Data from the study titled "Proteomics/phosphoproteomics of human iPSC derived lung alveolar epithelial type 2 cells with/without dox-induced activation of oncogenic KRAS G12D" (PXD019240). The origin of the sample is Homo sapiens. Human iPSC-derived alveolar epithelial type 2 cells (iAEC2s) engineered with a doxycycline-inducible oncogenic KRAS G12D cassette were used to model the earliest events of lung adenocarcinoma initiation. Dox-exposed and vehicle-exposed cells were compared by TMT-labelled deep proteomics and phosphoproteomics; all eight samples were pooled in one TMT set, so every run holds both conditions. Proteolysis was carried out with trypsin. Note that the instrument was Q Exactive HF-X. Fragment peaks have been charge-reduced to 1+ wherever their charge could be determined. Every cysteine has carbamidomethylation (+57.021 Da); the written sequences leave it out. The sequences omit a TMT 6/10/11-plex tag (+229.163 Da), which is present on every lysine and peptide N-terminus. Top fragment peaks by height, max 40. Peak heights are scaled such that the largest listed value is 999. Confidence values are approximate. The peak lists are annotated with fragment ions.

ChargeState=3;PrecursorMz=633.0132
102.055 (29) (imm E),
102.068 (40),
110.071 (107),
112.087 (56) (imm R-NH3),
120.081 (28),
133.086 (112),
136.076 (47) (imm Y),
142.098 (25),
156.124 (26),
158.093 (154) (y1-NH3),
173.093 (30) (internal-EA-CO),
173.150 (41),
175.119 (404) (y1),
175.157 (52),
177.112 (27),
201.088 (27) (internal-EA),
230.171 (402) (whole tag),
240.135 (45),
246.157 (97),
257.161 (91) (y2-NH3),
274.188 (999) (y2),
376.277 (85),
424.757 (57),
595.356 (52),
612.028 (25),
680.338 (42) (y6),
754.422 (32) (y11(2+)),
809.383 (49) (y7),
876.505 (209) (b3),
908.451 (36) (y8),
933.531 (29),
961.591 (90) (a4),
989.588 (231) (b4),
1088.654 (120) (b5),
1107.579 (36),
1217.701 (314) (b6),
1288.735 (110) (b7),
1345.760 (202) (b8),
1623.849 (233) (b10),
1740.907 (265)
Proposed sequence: CKELVEAGYDVR, probability 99%
Formula: C77[13C]8H139N19[15N]2O25S
Calculated monoisotopic mass: 1896.0181 Da
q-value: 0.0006
Protein's organism: Homo sapiens
Observed mass: 1896.018 Da